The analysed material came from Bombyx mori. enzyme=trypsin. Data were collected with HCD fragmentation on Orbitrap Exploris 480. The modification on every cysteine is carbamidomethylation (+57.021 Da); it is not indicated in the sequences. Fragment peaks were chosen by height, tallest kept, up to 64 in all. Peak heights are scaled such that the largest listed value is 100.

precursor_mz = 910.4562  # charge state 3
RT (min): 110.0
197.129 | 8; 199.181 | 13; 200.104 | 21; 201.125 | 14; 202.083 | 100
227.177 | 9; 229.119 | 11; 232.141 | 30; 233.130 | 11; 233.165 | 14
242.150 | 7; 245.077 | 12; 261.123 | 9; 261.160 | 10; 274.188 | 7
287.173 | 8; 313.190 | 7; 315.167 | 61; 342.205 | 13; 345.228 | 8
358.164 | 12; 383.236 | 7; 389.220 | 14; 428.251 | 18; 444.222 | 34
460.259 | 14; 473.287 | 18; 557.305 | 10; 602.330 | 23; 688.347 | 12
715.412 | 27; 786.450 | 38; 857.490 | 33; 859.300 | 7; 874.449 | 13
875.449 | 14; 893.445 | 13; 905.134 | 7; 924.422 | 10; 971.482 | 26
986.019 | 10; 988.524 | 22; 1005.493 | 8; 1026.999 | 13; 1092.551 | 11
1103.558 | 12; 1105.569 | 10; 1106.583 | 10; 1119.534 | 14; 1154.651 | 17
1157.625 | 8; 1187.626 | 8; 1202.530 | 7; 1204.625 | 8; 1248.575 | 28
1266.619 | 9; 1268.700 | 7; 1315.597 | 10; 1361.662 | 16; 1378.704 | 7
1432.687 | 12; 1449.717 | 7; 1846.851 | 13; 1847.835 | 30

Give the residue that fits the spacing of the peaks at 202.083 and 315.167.
The peaks are 113.084 apart, matching leucine or isoleucine (L/I) with residue mass 113.084.

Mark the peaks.
b2 (202.083) | b3 (315.167) | y7 (786.450) | y8 (857.490) | y6 (715.412) | y5 (602.330) | y9 (988.524) | internal-QA (200.104) | b4 (428.251) | y4 (473.287) | internal-LD-CO (201.125) | internal-ILD (342.205) | internal-II-CO (199.181) | y16 (1846.851) | internal-DE (245.077) | y10 (1103.558) | internal-LD (229.119) | internal-II (227.177) | a3 (287.173) | y3 (345.228) | y2 (274.188) | b12-H2O (1378.704)

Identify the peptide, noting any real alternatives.
SNIILDVKPWDDETDMAALEQAVR
Reliability: secure

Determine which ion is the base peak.
The identity of the m/z 202.083 peak is b2: the first 2 residues (SN), charge 1+.

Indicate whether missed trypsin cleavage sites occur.
No missed sites.

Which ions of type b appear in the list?
b2, b3 and b4.

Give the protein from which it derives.
Elongation factor 1 delta (ef-1d, Q9BPS1), residues 177 to 200 (not unique: other genes encoding it, 1).